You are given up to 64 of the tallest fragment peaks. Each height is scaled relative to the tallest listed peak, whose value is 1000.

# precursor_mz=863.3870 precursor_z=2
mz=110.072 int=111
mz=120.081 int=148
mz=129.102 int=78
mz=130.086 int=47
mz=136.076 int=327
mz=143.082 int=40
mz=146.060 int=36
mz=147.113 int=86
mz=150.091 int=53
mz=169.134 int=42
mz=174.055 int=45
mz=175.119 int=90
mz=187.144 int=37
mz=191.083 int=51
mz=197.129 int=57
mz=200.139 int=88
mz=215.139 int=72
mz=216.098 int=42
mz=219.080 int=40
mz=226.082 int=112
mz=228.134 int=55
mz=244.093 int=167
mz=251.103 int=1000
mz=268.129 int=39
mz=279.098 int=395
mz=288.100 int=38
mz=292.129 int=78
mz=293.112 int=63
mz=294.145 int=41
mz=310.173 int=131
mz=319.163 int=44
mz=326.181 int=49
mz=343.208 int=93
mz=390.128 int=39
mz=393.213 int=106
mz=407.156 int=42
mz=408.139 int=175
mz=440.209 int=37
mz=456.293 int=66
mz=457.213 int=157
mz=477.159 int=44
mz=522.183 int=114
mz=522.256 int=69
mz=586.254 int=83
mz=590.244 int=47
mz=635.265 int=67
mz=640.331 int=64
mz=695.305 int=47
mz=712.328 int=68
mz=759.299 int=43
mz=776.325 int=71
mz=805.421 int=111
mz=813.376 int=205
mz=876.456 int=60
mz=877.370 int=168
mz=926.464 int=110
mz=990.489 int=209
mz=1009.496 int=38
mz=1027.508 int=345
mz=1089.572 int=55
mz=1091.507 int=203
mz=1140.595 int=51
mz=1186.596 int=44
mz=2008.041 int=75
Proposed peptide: DYENITLTW[Trp->Kynurenin]EM[Oxidation]YK
Match confidence: probable
PTMs: oxidation to kynurenine on W9 and oxidation on M11
Elemental formula: C77H112N16O27S
Theoretical neutral mass: 1724.7604 Da
Error: -0.5 ppm
Backbone bonds with an ion: 10 of 12
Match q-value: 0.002
Peak annotations:
mz=110.072 int=111 "?"
mz=120.081 int=148 "?"
mz=129.102 int=78 "y1-H2O+"
mz=130.086 int=47 "y1-NH3+"
mz=136.076 int=327 "immonium Y"
mz=143.082 int=40 "?"
mz=146.060 int=36 "?"
mz=147.113 int=86 "y1+"
mz=150.091 int=53 "?"
mz=169.134 int=42 "?"
mz=174.055 int=45 "?"
mz=175.119 int=90 "?"
mz=187.144 int=37 "int. IT-CO"
mz=191.083 int=51 "?"
mz=197.129 int=57 "int. IT-H2O"
mz=200.139 int=88 "int. NI-CO"
mz=215.139 int=72 "int. IT"
mz=216.098 int=42 "int. EN-CO"
mz=219.080 int=40 "?"
mz=226.082 int=112 "int. EN-H2O"
mz=228.134 int=55 "int. NI"
mz=244.093 int=167 "int. EN"
mz=251.103 int=1000 "a2+"
mz=268.129 int=39 "?"
mz=279.098 int=395 "b2+"
mz=288.100 int=38 "?"
mz=292.129 int=78 "int. TW[Trp->Kynurenin]"
mz=293.112 int=63 "int. YE"
mz=294.145 int=41 "?"
mz=310.173 int=131 "y2+"
mz=319.163 int=44 "?"
mz=326.181 int=49 "?"
mz=343.208 int=93 "?"
mz=390.128 int=39 "b3-H2O+"
mz=393.213 int=106 "y3-CH4SO+"
mz=407.156 int=42 "int. YEN"
mz=408.139 int=175 "b3+"
mz=440.209 int=37 "?"
mz=456.293 int=66 "?"
mz=457.213 int=157 "y3+"
mz=477.159 int=44 "?"
mz=522.183 int=114 "b4+"
mz=522.256 int=69 "y4-CH4SO+"
mz=586.254 int=83 "y4+"
mz=590.244 int=47 "?"
mz=635.265 int=67 "b5+"
mz=640.331 int=64 "?"
mz=695.305 int=47 "?"
mz=712.328 int=68 "y5-CH4SO+"
mz=759.299 int=43 "y5-NH3+"
mz=776.325 int=71 "y5+"
mz=805.421 int=111 "?"
mz=813.376 int=205 "y6-CH4SO+"
mz=876.456 int=60 "?"
mz=877.370 int=168 "y6+"
mz=926.464 int=110 "y7-CH4SO+"
mz=990.489 int=209 "?"
mz=1009.496 int=38 "?"
mz=1027.508 int=345 "y8-CH4SO+"
mz=1089.572 int=55 "?"
mz=1091.507 int=203 "y8+"
mz=1140.595 int=51 "y9-CH4SO+"
mz=1186.596 int=44 "?"
mz=2008.041 int=75 "?"

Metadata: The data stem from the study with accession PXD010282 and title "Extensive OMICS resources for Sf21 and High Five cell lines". Species listed for the study: Spodoptera frugiperda and Trichoplusia ni. Experimental condition: strain: Sf21; material: cells; extract: tryptic peptides, high pH reversed-phase prefractionated; method: MaxQuant Andromeda peak list, HCD FTMS. The protease here was trypsin. Note that fragments of known charge are reported as if singly charged.